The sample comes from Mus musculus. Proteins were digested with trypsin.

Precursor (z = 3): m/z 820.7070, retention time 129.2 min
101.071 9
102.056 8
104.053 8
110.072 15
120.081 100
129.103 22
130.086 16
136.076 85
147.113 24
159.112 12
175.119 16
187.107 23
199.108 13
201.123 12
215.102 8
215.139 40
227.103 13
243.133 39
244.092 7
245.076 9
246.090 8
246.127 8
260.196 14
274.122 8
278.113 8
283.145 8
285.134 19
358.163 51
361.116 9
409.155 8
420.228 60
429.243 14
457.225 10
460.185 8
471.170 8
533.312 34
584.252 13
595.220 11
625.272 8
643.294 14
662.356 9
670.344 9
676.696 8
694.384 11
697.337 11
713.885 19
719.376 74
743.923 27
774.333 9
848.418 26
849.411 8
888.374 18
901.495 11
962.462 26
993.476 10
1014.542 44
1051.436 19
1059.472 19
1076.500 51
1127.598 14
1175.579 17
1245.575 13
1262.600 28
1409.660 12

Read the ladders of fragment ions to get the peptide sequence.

The precursor is at m/z 820.7070, its charge is 3+, and its neutral mass is 2459.099 Da.

The y ions, taken from the C-terminus, build up from water plus a proton (19.018):
y1 147.113: +128.095 = K
y2 260.196: +113.083 = L/I
y3 420.228: +160.032 = C(+57.02)
y4 533.312: +113.084 = L/I
y5 662.356: +129.044 = E
y6 719.376: +57.020 = G
y7 848.418: +129.042 = E
y8 962.462: +114.044 = N
y9 1076.500: +114.038 = N
y10 1175.579: +99.079 = V
y11 1262.600: +87.021 = S
y12 1409.660: +147.060 = F
The gap from the last y ion to the whole peptide (MH+) is 1050.45, which corresponds to an unassigned stretch

b series, N-terminal end first, starting from the mass of a proton (1.007):
b2 243.133: +242.126 = perhaps E + L/I, or K + N (order unknown)
b3 358.163: +115.030 = D
b4 457.225: +99.062 = V
b 643.294: +186.069 = perhaps W, or A + D, or E + G (order unknown)
b 774.333: +131.039 = M
b 888.374: +114.041 = N
b 1051.436: +163.062 = Y

These singly charged ions give only part of the sequence: [242.126]DV[186.069]MNYFSVNNEGELC[+57.0215]LK. L = Leu or Ile.

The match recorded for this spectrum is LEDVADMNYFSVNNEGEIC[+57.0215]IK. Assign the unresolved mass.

- LE: calculated 242.127, observed 242.126
- AD: calculated 186.064, observed 186.069
Peptide mass: 2459.098 Da (calculated).

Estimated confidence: very high, 99%
Fragment matches:
102.056: immonium E
104.053: immonium M
120.081: immonium F
129.103: y(1)-H2O
130.086: y(1)-NH3
136.076: immonium Y
147.113: y(1)
159.112: int. SV-CO
187.107: int. SV
215.102: int. DV
215.139: a(2)
243.133: b(2)
244.092: int. NE
245.076: int. ED
246.090: int. MN
246.127: int. IC[+57.0215]-CO
260.196: y(2)
274.122: int. IC[+57.0215]
278.113: int. NY
358.163: b(3)
361.116: int. DMN
409.155: int. MNY
420.228: y(3)
457.225: b(4)
460.185: int. GEIC[+57.0215]
533.312: y(4)
625.272: b(6)-H2O
643.294: b(6)
662.356: y(5)
719.376: y(6)
774.333: b(7)
848.418: y(7)
888.374: b(8)
962.462: y(8)
1051.436: b(9)
1059.472: y(9)-NH3
1076.500: y(9)
1175.579: y(10)
1245.575: y(11)-NH3
1262.600: y(11)
1409.660: y(12)